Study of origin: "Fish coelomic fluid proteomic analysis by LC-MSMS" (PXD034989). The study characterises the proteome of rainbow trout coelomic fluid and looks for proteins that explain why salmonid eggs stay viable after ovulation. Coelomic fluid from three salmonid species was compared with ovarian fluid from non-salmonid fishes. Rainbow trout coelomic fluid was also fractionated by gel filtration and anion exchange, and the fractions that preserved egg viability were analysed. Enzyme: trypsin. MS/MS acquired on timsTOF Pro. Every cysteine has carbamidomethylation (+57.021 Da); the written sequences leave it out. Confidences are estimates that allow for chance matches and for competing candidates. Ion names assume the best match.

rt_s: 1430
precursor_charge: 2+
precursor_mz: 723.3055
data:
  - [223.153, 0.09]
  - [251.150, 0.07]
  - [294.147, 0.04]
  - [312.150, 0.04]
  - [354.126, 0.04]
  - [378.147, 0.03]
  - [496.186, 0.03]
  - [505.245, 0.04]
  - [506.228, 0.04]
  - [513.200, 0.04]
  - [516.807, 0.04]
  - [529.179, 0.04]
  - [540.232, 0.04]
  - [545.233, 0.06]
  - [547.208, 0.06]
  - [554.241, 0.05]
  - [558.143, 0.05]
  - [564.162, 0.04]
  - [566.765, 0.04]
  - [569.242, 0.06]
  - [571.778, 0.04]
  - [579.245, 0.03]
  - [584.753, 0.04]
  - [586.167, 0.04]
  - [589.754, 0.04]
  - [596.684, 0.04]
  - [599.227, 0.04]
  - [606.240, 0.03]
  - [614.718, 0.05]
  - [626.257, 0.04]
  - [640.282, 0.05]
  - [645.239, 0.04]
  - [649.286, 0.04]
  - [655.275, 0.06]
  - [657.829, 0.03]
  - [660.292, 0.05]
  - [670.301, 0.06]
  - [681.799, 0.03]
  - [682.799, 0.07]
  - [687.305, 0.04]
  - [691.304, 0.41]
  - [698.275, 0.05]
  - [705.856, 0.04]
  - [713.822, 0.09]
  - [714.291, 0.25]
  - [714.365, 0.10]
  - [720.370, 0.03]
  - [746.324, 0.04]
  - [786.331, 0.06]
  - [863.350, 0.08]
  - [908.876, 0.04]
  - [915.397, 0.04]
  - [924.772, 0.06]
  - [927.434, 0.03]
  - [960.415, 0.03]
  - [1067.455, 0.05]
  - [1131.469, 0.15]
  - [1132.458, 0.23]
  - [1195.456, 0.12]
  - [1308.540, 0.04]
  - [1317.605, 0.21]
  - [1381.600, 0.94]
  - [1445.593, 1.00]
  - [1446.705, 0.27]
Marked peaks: y2 +M(+15.99)K 294.15; y4 +M(+15.99)Q 569.24; y6 +YM 863.35; y9 +SMN 1195.46; y10 +I 1308.54; b2 +HI 251.15; b6 746.32; y4-64 505.25; a2 223.15; parent-64(2+) 691.30; parent-18(2+) 714.29; parent 1445.59
Proposed peptide: HISMNYMM(+15.99)QM(+15.99)K
Est. probability: 80%
Not ruled out: HISMNYM(+15.99)MQM(+15.99)K (prob. 10%)
The fragments leave the site open.
Measured neutral mass: 1444.596 Da